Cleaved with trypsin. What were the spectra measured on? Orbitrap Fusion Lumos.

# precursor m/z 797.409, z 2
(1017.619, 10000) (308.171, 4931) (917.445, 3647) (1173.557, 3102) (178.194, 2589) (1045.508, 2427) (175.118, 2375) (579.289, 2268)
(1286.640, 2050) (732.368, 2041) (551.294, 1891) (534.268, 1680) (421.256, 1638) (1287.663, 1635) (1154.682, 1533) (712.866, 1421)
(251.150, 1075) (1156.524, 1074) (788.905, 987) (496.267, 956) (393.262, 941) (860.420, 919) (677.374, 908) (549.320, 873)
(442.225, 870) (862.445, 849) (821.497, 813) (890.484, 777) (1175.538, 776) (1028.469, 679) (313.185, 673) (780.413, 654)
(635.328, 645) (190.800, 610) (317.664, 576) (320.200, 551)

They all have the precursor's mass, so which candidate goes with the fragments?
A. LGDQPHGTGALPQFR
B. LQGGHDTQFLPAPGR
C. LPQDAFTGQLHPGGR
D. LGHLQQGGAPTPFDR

Best fit: D

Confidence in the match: 99%
Matched peaks:
b3 308.171
y9 917.445
y11 1173.557
y10 1045.508
y1 175.118
y12 1286.640
y6 732.368
y4 534.268
b4 421.256
b13-NH3 1287.663
int HL 251.150
y11-NH3 1156.524
precursor-NH3(2+) 788.905
a4 393.262
y8 860.420
b6 677.374
b5 549.320
b9 862.445
y10-NH3 1028.469